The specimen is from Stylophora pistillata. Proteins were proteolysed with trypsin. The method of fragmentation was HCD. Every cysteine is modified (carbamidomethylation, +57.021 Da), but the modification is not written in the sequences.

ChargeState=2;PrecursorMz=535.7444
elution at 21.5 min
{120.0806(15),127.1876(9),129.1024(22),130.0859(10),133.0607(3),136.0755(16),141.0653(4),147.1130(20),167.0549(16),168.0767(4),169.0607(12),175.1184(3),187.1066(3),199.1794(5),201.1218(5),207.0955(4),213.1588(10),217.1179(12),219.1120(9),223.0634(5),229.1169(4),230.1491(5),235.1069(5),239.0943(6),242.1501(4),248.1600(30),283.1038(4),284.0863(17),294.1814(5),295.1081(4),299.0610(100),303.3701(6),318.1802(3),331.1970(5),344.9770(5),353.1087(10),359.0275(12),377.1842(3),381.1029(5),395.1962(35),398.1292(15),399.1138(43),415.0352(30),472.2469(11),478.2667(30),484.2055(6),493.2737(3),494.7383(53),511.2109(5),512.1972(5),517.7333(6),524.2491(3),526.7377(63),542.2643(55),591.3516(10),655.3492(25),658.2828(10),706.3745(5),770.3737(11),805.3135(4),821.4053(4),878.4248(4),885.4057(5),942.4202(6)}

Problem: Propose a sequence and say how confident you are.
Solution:
#1 QGDDLFM(+15.99)TK [99%]

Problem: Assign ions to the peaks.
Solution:
120.0806	imm. F
129.1024	y1-H2O+
130.0859	y1-NH3+
147.1130	y1+
168.0767	b2-H2O+
169.0607	b2-NH3+
201.1218	internal DL-CO
229.1169	internal DL
230.1491	y2-H2O+
248.1600	y2+
283.1038	b3-H2O+
284.0863	b3-NH3+
331.1970	y3-CH4SO+
377.1842	y3-H2O+
395.1962	y3+
398.1292	b4-H2O+
399.1138	b4-NH3+
478.2667	y4-CH4SO+
511.2109	b5-H2O+
512.1972	b5-NH3+
524.2491	y4-H2O+
526.7377	p-H2O++
542.2643	y4+
591.3516	y5-CH4SO+
655.3492	y5+
658.2828	b6-H2O+
706.3745	y6-CH4SO+
770.3737	y6+
805.3135	b7-H2O+
821.4053	y7-CH4SO+
878.4248	y8-CH4SO+
885.4057	y7+
942.4202	y8+

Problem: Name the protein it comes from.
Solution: DnaJ-like subfamily A member 2 (DNAJA2, A0A2B4SBS3), residues 259 to 267.

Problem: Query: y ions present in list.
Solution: y1, y2, y3, y4, y5, y6, y7 and y8.

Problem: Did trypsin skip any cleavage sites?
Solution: No missed sites.